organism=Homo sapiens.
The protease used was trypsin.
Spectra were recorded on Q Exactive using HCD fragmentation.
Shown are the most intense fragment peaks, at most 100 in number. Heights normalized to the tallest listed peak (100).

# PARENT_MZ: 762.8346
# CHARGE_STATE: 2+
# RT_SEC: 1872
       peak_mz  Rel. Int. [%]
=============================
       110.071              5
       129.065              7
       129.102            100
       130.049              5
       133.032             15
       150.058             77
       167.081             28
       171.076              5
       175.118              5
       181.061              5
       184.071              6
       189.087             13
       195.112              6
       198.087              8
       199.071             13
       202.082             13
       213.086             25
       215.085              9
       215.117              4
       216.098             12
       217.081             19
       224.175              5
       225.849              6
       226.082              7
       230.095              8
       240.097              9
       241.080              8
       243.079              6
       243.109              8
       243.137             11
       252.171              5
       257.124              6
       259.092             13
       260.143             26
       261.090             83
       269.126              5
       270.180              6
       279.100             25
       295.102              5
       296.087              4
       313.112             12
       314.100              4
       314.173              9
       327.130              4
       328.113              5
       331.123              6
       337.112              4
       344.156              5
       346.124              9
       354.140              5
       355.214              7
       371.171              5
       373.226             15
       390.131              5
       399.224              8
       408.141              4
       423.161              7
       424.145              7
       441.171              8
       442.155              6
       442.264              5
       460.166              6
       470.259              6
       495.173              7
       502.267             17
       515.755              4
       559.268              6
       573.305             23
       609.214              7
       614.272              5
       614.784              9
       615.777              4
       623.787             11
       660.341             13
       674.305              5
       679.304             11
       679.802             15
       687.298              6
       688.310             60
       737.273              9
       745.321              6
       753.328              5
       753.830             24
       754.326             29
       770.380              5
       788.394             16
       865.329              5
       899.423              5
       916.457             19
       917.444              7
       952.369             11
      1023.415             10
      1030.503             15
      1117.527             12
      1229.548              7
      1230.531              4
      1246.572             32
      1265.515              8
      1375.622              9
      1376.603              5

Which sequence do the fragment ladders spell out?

Precursor (2+) at m/z 762.8346: neutral mass 1523.655 Da.

y ladder from the C-terminus, baseline water + proton = 19.018:
y1 150.058: +131.040 = M
y2 279.100: +129.042 = E
y3 408.141: +129.041 = E
y4 495.173: +87.032 = S
y5 609.214: +114.041 = N
y6 737.273: +128.059 = Q
y7 865.329: +128.056 = Q
y8 952.369: +87.040 = S
y9 1023.415: +71.046 = A
Interval from the last y ion to the full peptide (MH+): 501.25 = a gap (residues unknown)

b series, reading in from the N-terminus, initial value a proton (1.007):
b2 260.143: +259.136 = a gap that may be K + M (this step gives no order)
b3 373.226: +113.083 = L/I
b4 502.267: +129.041 = E
b5 573.305: +71.038 = A
b6 660.341: +87.036 = S
b7 788.394: +128.053 = Q
b8 916.457: +128.063 = Q
b9 1030.503: +114.046 = N
b10 1117.527: +87.024 = S
b11 1246.572: +129.045 = E
b12 1375.622: +129.050 = E
From the last b ion to the whole peptide (MH+, less water): 131.03 = M

Partial sequence: [259.136 Da]LEASQQNSEEM. L is written for L/I.

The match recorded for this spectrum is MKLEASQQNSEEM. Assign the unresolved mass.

259.136 Da is MK, whose residues add up to 259.135.
Peptide mass: 1523.660 Da (calculated).

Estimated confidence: secure, 99%
Peaks accounted for:
- 150.058: y(1)
- 279.100: y(2)
- 408.141: y(3)
- 495.173: y(4)
- 609.214: y(5)
- 737.273: y(6)
- 865.329: y(7)
- 952.369: y(8)
- 1023.415: y(9)
- 1265.515: y(11)
- 260.143: b(2)
- 373.226: b(3)
- 502.267: b(4)
- 573.305: b(5)
- 660.341: b(6)
- 788.394: b(7)
- 916.457: b(8)
- 1030.503: b(9)
- 515.755: b(9)++
- 1117.527: b(10)
- 559.268: b(10)++
- 1246.572: b(11)
- 623.787: b(11)++
- 1375.622: b(12)
- 688.310: b(12)++
- 261.090: y(2)-H2O
- 390.131: y(3)-H2O
- 1376.603: y(12)-NH3
- 355.214: b(3)-H2O
- 770.380: b(7)-H2O
- 899.423: b(8)-NH3
- 1229.548: b(11)-NH3
- 614.784: b(11)-H2O++
- 679.304: b(12)-H2O++
- 679.802: b(12)-NH3++
- 753.830: precursor-H2O++
- 754.326: precursor-NH3++
- 184.071: int. NS-H2O
- 189.087: int. SE-CO
- 198.087: int. SQ-H2O
- 199.071: int. SE-H2O
- 202.082: int. NS
- 216.098: int. SQ
- 217.081: int. SE
- 241.080: int. EE-H2O
- 243.109: int. QN
- 257.124: int. QQ
- 259.092: int. EE
- 313.112: int. NSE-H2O
- 314.173: int. LEA
- 328.113: int. SEE-H2O
- 331.123: int. NSE
- 344.156: int. SQQ
- 346.124: int. SEE
- 442.264: int. KLEA
- 460.166: int. NSEE